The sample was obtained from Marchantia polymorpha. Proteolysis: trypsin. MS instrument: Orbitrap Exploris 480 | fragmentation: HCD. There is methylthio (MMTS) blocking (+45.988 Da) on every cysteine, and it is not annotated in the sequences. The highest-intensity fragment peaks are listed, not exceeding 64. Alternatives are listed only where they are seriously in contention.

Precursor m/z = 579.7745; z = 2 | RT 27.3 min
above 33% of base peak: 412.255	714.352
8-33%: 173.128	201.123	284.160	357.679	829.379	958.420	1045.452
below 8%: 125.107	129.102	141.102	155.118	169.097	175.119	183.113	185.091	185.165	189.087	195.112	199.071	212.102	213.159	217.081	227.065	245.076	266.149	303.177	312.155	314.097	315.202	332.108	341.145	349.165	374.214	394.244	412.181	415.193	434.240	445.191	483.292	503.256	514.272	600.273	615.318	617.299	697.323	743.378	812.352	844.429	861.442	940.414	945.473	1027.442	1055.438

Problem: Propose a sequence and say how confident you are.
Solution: LSEDPNEAQR (prob. 0.99)

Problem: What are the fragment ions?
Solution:
173.13 → a2
175.12 → y1
183.11 → b2-H2O
189.09 → int. SE-CO
199.07 → int. SE-H2O
201.12 → b2
212.10 → int. PN
217.08 → int. SE
227.07 → int. ED-H2O
245.08 → int. ED
303.18 → y2
312.16 → b3-H2O
314.10 → int. SED-H2O
332.11 → int. SED
341.15 → int. PNE
349.17 → y6-NH3²⁺
357.68 → y6²⁺
374.21 → y3
412.18 → int. PNEA
415.19 → y7²⁺
445.19 → b4
503.26 → y4
600.27 → y5-NH3
617.30 → y5
697.32 → y6-NH3
714.35 → y6
812.35 → y7-NH3
829.38 → y7
940.41 → y8-H2O
958.42 → y8
1027.44 → y9-H2O
1045.45 → y9

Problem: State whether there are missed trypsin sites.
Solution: Zero missed sites.

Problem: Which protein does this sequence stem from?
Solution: 1,3-beta-glucan synthase (Mp_4g17120, A0AAF6BAR3), residues 157 to 166; number of other genes with the same peptide: 1.

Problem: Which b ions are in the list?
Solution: b2 and b4.